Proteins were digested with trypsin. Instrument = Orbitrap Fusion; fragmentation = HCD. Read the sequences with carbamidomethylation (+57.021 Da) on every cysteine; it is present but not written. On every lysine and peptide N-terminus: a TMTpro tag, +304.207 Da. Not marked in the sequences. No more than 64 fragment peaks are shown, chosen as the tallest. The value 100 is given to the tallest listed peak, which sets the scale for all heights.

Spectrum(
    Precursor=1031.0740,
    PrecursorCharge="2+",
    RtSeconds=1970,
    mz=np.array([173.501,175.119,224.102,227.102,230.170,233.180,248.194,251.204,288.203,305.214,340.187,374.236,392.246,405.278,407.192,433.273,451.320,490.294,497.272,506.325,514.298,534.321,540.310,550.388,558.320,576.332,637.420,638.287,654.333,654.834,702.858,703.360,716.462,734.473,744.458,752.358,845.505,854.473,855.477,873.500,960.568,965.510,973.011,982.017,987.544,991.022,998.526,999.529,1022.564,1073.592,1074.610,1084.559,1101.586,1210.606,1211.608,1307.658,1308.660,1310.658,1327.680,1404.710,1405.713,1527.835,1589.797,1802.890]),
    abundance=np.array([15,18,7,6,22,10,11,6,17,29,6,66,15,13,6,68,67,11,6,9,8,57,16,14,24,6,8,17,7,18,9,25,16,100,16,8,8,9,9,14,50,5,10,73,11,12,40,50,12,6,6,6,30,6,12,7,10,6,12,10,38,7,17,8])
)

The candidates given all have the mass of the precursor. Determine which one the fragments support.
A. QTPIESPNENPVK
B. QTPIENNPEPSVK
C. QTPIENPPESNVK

Option B: QTPIENNPEPSVK.

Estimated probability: 99%
What each peak is: 451.32 is y1; 550.39 is y2; 637.42 is y3; 734.47 is y4; 960.57 is y6; 1074.61 is y7; 1527.84 is y11; 433.27 is b1; 534.32 is b2; 744.46 is b4; 873.50 is b5; 987.54 is b6; 1101.59 is b7; 1327.68 is b9; 716.46 is y4-H2O; 845.51 is y5-H2O; 1084.56 is b7-NH3; 1310.66 is b9-NH3; 405.28 is a1; 506.33 is a2; 1073.59 is a7; 1022.56 is p-NH3 2+; 227.10 is int. PE; 340.19 is int. PIE; 305.21 is tag ion